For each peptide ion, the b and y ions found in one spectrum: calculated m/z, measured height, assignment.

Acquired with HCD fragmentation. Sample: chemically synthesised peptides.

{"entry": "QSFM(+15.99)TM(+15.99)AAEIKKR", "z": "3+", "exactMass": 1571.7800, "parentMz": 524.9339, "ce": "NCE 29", "peaks": [[175.119,17,"y1"],[216.098,10,"b2"],[216.158,2,"y3++"],[272.700,19,"y4++"],[303.214,8,"y2"],[337.221,7,"y5++"],[363.166,2,"b3"],[372.740,13,"y6++"],[408.259,21,"y7++"],[431.309,14,"y3"],[481.776,32,"y8++"],[532.300,100,"y9++"],[544.393,16,"y4"],[605.818,47,"y10++"],[673.436,22,"y5"],[679.352,29,"y11++"],[722.868,20,"y12++"],[744.473,11,"y6"],[815.510,10,"y7"],[962.545,1,"y8"],[1063.593,1,"y9"]]}

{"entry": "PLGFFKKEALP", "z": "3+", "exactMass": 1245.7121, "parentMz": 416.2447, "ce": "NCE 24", "peaks": [[116.071,4,"y1"],[211.144,20,"b2"],[268.166,9,"b3"],[279.168,4,"y5++"],[343.216,6,"y6++"],[345.702,4,"b6++"],[415.234,23,"b4"],[416.750,30,"y7++"],[490.284,6,"y8++"],[518.795,99,"y9++"],[557.329,42,"y5"],[562.302,19,"b5"],[566.332,2,"b10++"],[575.337,100,"y10++"],[690.397,4,"b6"],[832.493,9,"y7"]]}

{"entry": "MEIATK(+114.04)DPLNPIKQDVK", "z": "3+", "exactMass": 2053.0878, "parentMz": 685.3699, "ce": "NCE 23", "peaks": [[147.113,5,"y1"],[246.181,23,"y2"],[261.090,56,"b2"],[374.174,21,"b3"],[414.253,5,"y7++"],[445.212,7,"b4"],[471.274,4,"y8++"],[576.343,29,"y10++"],[633.856,7,"y11++"],[754.925,17,"y12++"],[805.449,41,"y13++"],[827.499,10,"y7"],[840.968,95,"y14++"],[897.510,100,"y15++"],[903.424,13,"b7"],[904.964,29,"b15++"],[954.498,3,"b16++"],[962.031,19,"y16++"],[1151.678,5,"y10"]]}

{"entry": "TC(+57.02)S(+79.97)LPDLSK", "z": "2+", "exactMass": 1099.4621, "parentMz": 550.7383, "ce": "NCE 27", "peaks": [[147.113,12,"y1"],[234.145,20,"y2"],[262.086,47,"b2"],[280.158,8,"y5++"],[347.229,17,"y3"],[429.084,7,"b3"],[462.256,5,"y4"],[500.214,39,"y8++"],[559.309,100,"y5"],[672.393,19,"y6"],[754.248,2,"b6"],[839.391,49,"y7"],[999.422,4,"y8"]]}

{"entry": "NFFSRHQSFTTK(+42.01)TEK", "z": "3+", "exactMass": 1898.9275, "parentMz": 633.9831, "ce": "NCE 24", "peaks": [[147.113,2,"y1"],[262.119,12,"b2"],[395.193,2,"b6++"],[409.187,5,"b3"],[459.222,13,"b7++"],[502.738,10,"b8++"],[556.285,3,"y9++"],[576.273,2,"b9++"],[624.815,8,"y10++"],[648.356,1,"y5"],[702.865,2,"y11++"],[746.381,20,"y12++"],[749.404,6,"y6"],[789.379,8,"b6"],[819.915,100,"y13++"],[877.418,2,"b14++"],[893.450,2,"y14++"],[896.472,6,"y7"],[983.504,9,"y8"]]}

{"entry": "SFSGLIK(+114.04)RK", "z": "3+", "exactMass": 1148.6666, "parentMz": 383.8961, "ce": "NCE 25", "peaks": [[235.108,5,"b2"],[329.722,2,"y4++"],[386.264,4,"y5++"],[414.774,9,"y6++"],[458.290,100,"y7++"],[531.825,10,"y8++"],[545.352,4,"y3"],[658.436,3,"y4"]]}

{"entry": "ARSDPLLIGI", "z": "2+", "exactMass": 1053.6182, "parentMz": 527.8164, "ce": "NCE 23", "peaks": [[132.102,28,"y1"],[189.123,87,"y2"],[302.207,51,"y3"],[320.674,4,"b6++"],[377.216,29,"b7++"],[415.292,6,"y4"],[430.204,8,"b4"],[433.758,12,"b8++"],[462.269,4,"b9++"],[528.376,8,"y5"],[640.341,29,"b6"],[753.425,100,"b7"],[866.509,27,"b8"],[923.531,5,"b9"]]}

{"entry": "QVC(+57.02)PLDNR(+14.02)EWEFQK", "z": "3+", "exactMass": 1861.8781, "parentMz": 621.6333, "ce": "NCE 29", "peaks": [[147.113,4,"y1"],[228.134,6,"b2"],[275.171,2,"y2"],[388.165,2,"b3"],[422.240,5,"y3"],[551.282,1,"y4"],[575.786,27,"y8++"],[633.299,9,"y9++"],[689.841,8,"y10++"],[713.329,1,"b6"],[737.362,2,"y5"],[738.367,100,"y11++"],[818.383,54,"y12++"],[867.917,4,"y13++"],[1150.564,1,"y8"]]}